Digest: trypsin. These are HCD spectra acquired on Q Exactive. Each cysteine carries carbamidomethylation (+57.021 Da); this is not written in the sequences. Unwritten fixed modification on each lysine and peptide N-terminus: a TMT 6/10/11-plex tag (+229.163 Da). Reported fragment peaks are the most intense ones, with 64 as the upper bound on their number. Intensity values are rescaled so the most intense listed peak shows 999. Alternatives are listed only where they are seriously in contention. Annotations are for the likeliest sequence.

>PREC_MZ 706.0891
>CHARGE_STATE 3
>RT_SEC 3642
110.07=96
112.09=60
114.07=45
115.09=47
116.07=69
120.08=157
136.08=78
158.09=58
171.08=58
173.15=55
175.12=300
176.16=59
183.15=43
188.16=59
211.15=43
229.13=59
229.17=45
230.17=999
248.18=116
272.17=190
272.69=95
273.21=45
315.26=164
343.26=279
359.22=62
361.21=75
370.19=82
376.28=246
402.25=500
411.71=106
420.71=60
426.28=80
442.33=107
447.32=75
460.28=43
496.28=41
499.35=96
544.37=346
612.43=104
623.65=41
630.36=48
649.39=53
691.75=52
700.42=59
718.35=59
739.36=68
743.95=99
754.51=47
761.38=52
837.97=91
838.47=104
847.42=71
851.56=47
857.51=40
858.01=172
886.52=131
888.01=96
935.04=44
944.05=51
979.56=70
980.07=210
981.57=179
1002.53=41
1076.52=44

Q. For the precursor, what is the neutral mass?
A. Evaluating 3 × (m/z − 1.00728) gives 2115.245 Da.

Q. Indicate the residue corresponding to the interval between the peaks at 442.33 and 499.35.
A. Observed difference: 57.02. Matching residue: glycine (G). Residue mass: 57.02.

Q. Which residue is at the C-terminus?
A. It is arginine (R).

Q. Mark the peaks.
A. imm R-17 (112.09); y1-17 (158.09); y1 (175.12); y2-17 (229.13); intact tag (230.17); a1 (315.26); b1 (343.26); y4 (402.25); b2 (442.33); b3 (499.35); b4 (612.43); y6 (630.36); precursor-17^3 (700.42); b10^2 (743.95); y14^2 (837.97); y14^2 iso1 (838.47); b12^2 (858.01); b13^2 (886.52)

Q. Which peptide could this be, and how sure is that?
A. LVGLTGTKEEIDGVAR (99%)
Further peaks fit a co-eluting peptide: EHQDTFFEPPLPAK (3+), giving y1 (376.28); y2 (447.32); b2 (496.28); y3 (544.37); b4 (739.36); y5 (754.51); y6 (851.56)